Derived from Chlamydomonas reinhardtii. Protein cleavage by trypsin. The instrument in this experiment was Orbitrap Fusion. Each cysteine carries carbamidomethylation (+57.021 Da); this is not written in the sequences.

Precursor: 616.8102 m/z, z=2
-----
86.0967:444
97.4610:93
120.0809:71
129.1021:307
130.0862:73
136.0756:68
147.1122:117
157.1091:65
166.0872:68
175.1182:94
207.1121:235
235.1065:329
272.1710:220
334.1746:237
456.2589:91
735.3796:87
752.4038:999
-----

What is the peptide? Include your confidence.
* SFVM(ox)PAQPSPR - confident, 99%

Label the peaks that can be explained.
175.1182 is y1 | 272.1710 is y2 | 456.2589 is y4 | 752.4038 is y7 | 235.1065 is b2 | 334.1746 is b3 | 157.1091 is y1-H2O | 735.3796 is y7-NH3 | 207.1121 is a2 | 120.0809 is Imm-F